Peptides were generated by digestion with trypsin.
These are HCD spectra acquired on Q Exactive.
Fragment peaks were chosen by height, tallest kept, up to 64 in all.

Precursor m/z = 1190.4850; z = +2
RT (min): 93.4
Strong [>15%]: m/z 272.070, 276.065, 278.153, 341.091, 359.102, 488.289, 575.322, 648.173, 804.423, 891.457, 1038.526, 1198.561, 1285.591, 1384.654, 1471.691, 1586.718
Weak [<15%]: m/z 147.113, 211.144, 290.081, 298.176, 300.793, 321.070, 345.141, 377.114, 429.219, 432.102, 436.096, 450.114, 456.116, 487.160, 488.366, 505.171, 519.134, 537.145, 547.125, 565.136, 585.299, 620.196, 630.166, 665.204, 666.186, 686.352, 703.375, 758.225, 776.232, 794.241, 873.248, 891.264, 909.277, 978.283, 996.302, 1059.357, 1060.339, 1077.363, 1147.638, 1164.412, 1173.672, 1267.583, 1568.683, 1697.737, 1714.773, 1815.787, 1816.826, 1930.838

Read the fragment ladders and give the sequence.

The precursor m/z of 1190.4850 at charge 2+ translates to a neutral mass of 2378.955 Da.

y-ion ladder, read starting at the C-terminus, from H2O plus a proton (19.018):
y1 147.113: +128.095 = K
y2 278.153: +131.040 = M
y4 488.289: +210.136 = a gap that could be L/I + P
y5 575.322: +87.033 = S
y6 703.375: +128.053 = Q
y7 804.423: +101.048 = T
y8 891.457: +87.034 = S
y9 1038.526: +147.069 = F
y10 1198.561: +160.035 = C(+57.02)
y11 1285.591: +87.030 = S
y12 1384.654: +99.063 = V
y13 1471.691: +87.037 = S
y14 1586.718: +115.027 = D
y15 1714.773: +128.055 = Q
y17 1930.838: +216.065 = a gap that could be D + T, or E + S
From the final y ion to the full peptide (MH+): 449.12 = a gap, left open

b series, reading in from the N-terminus, initial value a proton (1.007):
b2 290.081: +289.074 = a gap that could be C(+57.02) + E
b3 450.114: +160.033 = C(+57.02)
b4 565.136: +115.022 = D
b5 666.186: +101.050 = T
b6 794.241: +128.055 = Q
b7 909.277: +115.036 = D
b8 996.302: +87.025 = S

Partial sequence: [289.074]C(cam)DTQDSVSC(cam)FSTQS[210.136]MK.

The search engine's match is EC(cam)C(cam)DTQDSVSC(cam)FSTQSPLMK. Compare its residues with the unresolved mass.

The gap of 289.074 is EC(cam), calculated 289.073.
The gap of 210.136 is PL, calculated 210.137.
Total: 2378.949 Da calculated, 2378.955 Da from the precursor.

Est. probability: 0.99
Interpreted peaks: 147.113 y1; 211.144 internal PL; 272.070 b2-H2O; 276.065 internal C(cam)D; 278.153 y2; 290.081 b2; 298.176 internal SPL; 321.070 internal C(cam)C(cam); 345.141 internal DTQ; 359.102 internal C(cam)DT-H2O; 377.114 internal C(cam)DT; 429.219 internal SPLM; 432.102 b3-H2O; 436.096 internal C(cam)C(cam)D; 450.114 b3; 488.289 y4; 505.171 internal C(cam)DTQ; 537.145 a4; 547.125 b4-H2O; 565.136 b4; 575.322 y5; 648.173 b5-H2O; 666.186 b5; 686.352 y6-NH3; 703.375 y6; 776.232 b6-H2O; 794.241 b6; 804.423 y7; 891.264 b7-H2O; 891.457 y8; 909.277 b7; 978.283 b8-H2O; 996.302 b8; 1038.526 y9; 1077.363 b9-H2O; 1198.561 y10; 1267.583 y11-H2O; 1285.591 y11; 1384.654 y12; 1471.691 y13; 1586.718 y14; 1697.737 y15-NH3; 1714.773 y15; 1930.838 y17